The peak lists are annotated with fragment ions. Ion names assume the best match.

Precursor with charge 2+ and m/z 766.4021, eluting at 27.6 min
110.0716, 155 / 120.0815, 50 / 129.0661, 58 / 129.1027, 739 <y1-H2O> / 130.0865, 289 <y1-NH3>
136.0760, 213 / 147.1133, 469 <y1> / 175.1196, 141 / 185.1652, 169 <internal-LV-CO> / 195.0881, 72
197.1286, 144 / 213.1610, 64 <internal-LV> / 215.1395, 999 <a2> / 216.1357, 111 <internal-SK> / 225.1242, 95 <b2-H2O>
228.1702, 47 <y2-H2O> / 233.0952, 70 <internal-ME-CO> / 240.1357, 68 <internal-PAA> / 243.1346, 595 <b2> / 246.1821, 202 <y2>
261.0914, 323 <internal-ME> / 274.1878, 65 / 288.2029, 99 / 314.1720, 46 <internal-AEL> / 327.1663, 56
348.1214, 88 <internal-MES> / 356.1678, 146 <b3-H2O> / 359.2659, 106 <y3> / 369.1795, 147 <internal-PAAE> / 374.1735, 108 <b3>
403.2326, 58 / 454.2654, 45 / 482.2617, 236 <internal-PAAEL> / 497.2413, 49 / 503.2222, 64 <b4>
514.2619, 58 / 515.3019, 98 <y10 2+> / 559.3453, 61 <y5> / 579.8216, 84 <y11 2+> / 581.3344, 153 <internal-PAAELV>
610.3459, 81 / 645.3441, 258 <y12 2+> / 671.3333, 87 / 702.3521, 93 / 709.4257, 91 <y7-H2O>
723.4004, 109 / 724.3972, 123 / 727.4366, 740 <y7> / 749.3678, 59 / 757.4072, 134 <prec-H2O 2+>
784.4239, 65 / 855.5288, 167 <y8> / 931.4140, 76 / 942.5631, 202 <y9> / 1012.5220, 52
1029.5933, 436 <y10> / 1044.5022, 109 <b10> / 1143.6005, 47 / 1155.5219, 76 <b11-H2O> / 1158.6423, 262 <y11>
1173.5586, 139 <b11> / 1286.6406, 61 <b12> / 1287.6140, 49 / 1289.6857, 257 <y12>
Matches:
* EIMESSKPAAELVK	99%
Monoisotopic mass: 1530.7963 Da; Error: -4.4 ppm; Explained intensity: 80%; Neutral mass: 1530.790 Da

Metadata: enzyme=trypsin. Fragmentation was done with HCD.